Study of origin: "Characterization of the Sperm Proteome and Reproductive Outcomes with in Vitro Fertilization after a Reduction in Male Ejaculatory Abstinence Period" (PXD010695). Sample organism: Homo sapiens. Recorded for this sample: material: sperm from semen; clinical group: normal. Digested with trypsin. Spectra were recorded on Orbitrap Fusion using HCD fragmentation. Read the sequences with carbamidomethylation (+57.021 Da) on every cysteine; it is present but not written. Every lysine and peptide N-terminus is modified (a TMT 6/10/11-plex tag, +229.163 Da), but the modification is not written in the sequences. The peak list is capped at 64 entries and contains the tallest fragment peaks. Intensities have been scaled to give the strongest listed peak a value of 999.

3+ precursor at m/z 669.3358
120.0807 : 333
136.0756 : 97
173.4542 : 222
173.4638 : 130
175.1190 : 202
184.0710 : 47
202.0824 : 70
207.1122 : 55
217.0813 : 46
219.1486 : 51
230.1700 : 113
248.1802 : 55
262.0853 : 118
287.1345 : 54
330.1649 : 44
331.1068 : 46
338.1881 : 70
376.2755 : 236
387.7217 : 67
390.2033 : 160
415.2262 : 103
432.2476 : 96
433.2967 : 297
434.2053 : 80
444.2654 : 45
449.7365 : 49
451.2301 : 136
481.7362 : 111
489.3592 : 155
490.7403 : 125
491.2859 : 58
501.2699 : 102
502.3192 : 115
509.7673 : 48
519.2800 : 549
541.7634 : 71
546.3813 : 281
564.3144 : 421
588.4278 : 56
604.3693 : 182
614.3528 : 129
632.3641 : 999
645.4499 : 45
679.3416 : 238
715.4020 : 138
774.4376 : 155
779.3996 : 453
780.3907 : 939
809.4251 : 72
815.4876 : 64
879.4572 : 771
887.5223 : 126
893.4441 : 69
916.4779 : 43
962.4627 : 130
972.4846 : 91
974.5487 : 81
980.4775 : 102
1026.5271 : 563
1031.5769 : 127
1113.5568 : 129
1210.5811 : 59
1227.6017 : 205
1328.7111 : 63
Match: AMSIM[+15.9949]NSFVTDIFER
Posterior probability: 99%
Mods: oxidation on M5
Formula: C85[13C]4H141N20[15N]O27S2
Mass error: +0.2 ppm
Intensity explained: 70%
Backbone bonds with an ion: 12 of 14
Protein: Histone H2B type 1-A (H2BC1, Q96A08)
Residues: 60-74
Protein's organism: Homo sapiens
Order not fixed by the main ion series: A1-M2, F13-E14
Fragment assignments:
m/z 175.12: y1
m/z 451.23: y3
m/z 564.31: y4
m/z 679.34: y5
m/z 780.39: y6
m/z 879.46: y7
m/z 1026.53: y8
m/z 1113.56: y9
m/z 1227.60: y10
m/z 432.25: b2
m/z 519.28: b3
m/z 632.36: b4
m/z 779.40: b5
m/z 893.44: b6
m/z 980.48: b7
m/z 287.13: y2-NH3
m/z 434.21: y3-NH3
m/z 1210.58: y10-NH3
m/z 501.27: b3-H2O
m/z 614.35: b4-H2O
m/z 715.40: b5-CH4SO
m/z 916.48: b7-CH4SO
m/z 962.46: b7-H2O
m/z 491.29: a3
m/z 604.37: a4
m/z 184.07: NS-H2O internal
m/z 202.08: NS internal
m/z 217.08: TD internal
m/z 262.09: M[+15.9949]N internal
m/z 330.16: TDI internal
m/z 390.20: IFE internal
m/z 120.08: imm F
m/z 230.17: intact tag